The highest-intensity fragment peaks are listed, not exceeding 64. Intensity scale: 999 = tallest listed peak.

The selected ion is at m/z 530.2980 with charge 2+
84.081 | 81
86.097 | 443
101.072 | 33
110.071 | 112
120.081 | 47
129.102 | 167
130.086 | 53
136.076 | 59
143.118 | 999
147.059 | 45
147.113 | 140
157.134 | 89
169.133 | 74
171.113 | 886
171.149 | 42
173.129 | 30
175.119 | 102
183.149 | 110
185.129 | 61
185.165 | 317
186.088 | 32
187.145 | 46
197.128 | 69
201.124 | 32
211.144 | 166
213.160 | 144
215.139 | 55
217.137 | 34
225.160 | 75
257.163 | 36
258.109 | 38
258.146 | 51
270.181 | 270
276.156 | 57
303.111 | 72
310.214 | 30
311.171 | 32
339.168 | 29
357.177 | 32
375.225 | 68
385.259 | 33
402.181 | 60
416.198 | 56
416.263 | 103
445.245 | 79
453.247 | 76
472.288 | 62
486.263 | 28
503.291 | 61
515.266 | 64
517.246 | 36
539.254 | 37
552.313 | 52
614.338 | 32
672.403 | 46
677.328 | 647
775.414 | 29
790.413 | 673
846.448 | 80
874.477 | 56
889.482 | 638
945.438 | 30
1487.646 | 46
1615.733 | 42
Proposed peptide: AVVLC[+71.0371]QVEK, probability 75%; something unlisted, probability 25%
Measured neutral mass: 1058.581 Da
Interpreted peaks: 147.11 -> y1 +K, 276.16 -> y2 +E, 375.23 -> y3 +V, 677.33 -> y5 +C[+71.0371]Q, 339.17 -> y5++, 790.41 -> y6 +L, 889.48 -> y7 +V, 445.25 -> y7++, 171.11 -> b2 +AV, 270.18 -> b3 +V, 129.10 -> y1-H2O, 130.09 -> y1-NH3, 258.15 -> y2-H2O, 143.12 -> a2, 185.17 -> VL-CO internal, 213.16 -> VL internal, 303.11 -> C[+71.0371]Q internal, 357.18 -> QVE internal, 402.18 -> C[+71.0371]QV internal, 416.20 -> LC[+71.0371]Q internal, 515.27 -> VLC[+71.0371]Q internal, 84.08 -> imm(K-NH3), 86.10 -> imm(L/I), 101.07 -> imm(Q)

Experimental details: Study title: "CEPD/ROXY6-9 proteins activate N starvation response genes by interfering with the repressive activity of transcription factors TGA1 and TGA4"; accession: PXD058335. Species sampled: Arabidopsis thaliana. Proximity labeling (TurboID) was used to identify proteins near the glutaredoxin-like protein ROXY9/CEPD in Arabidopsis roots, to understand how CEPDs activate nitrogen starvation response genes through TGA1/TGA4 transcription factors. Roots from UBQ10:HA2-TurboID-ROXY9 lines (cepd quadruple mutant background) and a UBQ10:HA2-TurboID control line, grown under full-nutrition or full-to-low nitrogen transfer regimes, were biotin-labeled in 4 independent experiments. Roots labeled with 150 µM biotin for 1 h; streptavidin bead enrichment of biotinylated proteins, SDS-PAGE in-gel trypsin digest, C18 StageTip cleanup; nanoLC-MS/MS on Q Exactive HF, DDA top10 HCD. Recorded for this sample: strain: Col-0; material: root; treatment: biotin 150 µM, 1 h; extract: streptavidin pull-down of biotinylated proteins. Digestion protease: trypsin. The mass spectrometer was Q Exactive HF. Note that fragments of known charge are reported as if singly charged.